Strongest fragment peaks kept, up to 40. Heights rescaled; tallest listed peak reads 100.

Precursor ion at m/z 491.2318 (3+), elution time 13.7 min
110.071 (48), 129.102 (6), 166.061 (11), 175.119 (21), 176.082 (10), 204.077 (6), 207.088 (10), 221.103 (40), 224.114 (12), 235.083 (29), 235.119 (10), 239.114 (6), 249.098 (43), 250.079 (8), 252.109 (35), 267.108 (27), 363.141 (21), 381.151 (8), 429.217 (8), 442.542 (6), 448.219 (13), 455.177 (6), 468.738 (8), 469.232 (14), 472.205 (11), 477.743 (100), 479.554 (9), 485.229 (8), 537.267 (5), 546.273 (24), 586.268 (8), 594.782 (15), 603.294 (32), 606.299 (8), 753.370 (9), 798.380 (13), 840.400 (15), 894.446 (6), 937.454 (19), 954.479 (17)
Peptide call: EHNHPSFYRER
Est. probability: 0.99
PTMs: none; Chemical formula: C64H90N22O19; Precursor error: -1.1 ppm; Observed mass: 1470.674 Da; Order not shown by the fragments: S6-E10
Explained peaks: 477.743: y_7++, 110.071: imm H, 249.098: b_2-H2O, 252.109: int(HN), 603.294: y_9++, 267.108: b_2, 546.273: y_8++, 175.119: y_1, 363.141: b_3-H2O, 937.454: y_7-NH3, 954.479: y_7, 840.400: y_6-NH3, 594.782: y_9-NH3++, 469.232: y_7-NH3++, 448.219: y_10+++, 224.114: int(HN-CO), 235.119: int(HP), 753.370: y_5-NH3, 485.229: precursor-H2O+++, 381.151: b_3, 606.299: y_4-NH3, 429.217: y_6++, 468.738: y_7-H2O++, 239.114: a_2, 537.267: y_8-H2O++

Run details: The sample: run type: standard. Fragmentation | HCD. Source: synthetic peptides.